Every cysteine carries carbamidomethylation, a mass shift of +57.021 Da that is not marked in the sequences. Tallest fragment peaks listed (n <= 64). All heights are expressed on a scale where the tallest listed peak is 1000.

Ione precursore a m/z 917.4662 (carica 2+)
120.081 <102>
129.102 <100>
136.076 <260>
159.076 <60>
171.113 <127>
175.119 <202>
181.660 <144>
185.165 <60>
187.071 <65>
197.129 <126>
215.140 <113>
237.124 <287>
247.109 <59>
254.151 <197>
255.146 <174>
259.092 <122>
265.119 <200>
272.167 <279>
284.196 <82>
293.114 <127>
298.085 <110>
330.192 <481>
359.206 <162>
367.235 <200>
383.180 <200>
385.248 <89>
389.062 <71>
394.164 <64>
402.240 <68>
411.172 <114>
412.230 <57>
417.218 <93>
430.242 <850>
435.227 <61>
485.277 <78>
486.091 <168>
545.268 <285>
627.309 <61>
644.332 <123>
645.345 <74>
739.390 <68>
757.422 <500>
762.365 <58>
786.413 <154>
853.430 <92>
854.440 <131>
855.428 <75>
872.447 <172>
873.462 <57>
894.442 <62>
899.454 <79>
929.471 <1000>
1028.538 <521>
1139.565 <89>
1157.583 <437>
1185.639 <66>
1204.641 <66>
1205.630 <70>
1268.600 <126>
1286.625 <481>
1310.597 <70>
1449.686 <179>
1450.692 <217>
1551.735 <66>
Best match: LGLTYEEVGDIVDASPR
Assignment confidence: confident, 99%
Other candidates: none in contention
Mods: none | Chemical formula: C80H128N20O29 | Calculated mass: 1832.9156 Da | Mass error: +1.2 ppm | Backbone bonds with an ion: 14 of 16 | Protein: Mycobacterial cidal antitoxin MbcA (mbcA, P9WLP7) | Protein positions: 17-33 | Taxon: Mycobacterium tuberculosis | Measured neutral mass: 1832.918 Da | Residues the ladder does not order: L1-G2, S15-P16
Annotated peaks: imm. Y (136.076), int. AS (159.076), b2 (171.113), y1 (175.119), int. DA (187.071), int. LT-H2O (197.129), int. LT (215.140), int. TY-CO (237.124), int. TY-H2O (247.109), y2-NH3 (255.146), int. EE (259.092), int. TY (265.119), b3 (284.196), int. YE (293.114), y3 (359.206), b4-H2O (367.235), b4 (385.248), int. TYE (394.164), y4-H2O (412.230), y4 (430.242), int. GLTY (435.227), y5 (545.268), y6-NH3 (627.309), y6 (644.332), y7 (757.422), y8-H2O (854.440), y8-NH3 (855.428), y8 (872.447), y9 (929.471), y10 (1028.538), y11-H2O (1139.565), y11 (1157.583), y12-H2O (1268.600), y12 (1286.625), y13 (1449.686), y13 isotope (1450.692)

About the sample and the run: Species of origin: Mycobacterium tuberculosis H37Rv. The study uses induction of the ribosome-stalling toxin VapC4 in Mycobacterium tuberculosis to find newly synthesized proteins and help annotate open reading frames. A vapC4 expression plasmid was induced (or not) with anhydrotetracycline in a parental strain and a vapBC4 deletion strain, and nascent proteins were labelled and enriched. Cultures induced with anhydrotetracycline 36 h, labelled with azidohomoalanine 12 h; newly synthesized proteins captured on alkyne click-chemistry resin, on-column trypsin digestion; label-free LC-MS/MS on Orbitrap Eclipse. Protease for the digest: trypsin. Instrument used: Orbitrap Eclipse.